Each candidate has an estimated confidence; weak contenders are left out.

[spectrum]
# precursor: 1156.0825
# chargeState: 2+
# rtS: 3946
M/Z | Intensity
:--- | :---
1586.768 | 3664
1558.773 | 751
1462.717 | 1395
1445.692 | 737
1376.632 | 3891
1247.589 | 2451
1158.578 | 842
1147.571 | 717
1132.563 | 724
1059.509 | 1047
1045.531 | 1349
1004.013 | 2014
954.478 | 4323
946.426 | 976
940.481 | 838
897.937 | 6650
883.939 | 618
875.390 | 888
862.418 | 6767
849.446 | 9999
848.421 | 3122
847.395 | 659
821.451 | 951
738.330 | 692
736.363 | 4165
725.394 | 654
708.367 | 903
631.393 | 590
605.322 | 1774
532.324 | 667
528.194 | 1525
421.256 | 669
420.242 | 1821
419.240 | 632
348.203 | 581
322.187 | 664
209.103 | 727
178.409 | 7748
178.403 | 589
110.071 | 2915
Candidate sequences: {"[TMTpro]-DGQMLPGEDEPLHALVTAN": "confident"}
PTMs: a TMTpro tag on the N-terminus
Chemical formula: C93[13C]7H160N24[15N]2O34S
Theoretical neutral mass: 2310.1487 Da
Intensity explained: 78%
Cleavages seen: 12 of 18
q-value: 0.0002
Taxon: Homo sapiens
Measured neutral mass: 2310.150 Da
Specificity: one end was not made by the enzyme
Residues the ladder does not order: G2-Q3, P6-E8, P11-L12, T17-N19
Interpreted peaks:
mz,ion
725.394,y7
1462.717,y14
420.242,b1
605.322,b3
736.363,b4
849.446,b5
1132.563,b8
1247.589,b9
1376.632,b10
1586.768,b12
862.418,b13²⁺
897.937,b14²⁺
954.478,b15²⁺
1004.013,b16²⁺
708.367,y7-NH3
821.451,y8-NH3
1445.692,y14-NH3
1558.773,y15-NH3
1045.531,b17-H2O²⁺
1147.571,p-NH3²⁺
209.103,internal HA
322.187,internal LHA
348.203,internal PLH
419.240,internal PLHA
421.256,internal HALV
528.194,internal PGEDE
532.324,internal PLHAL
631.393,internal PLHALV
110.071,Imm-H

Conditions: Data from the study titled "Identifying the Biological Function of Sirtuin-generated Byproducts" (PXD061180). Source organism: Homo sapiens. The sample was digested using trypsin. Instrument: Orbitrap Fusion Lumos, HCD.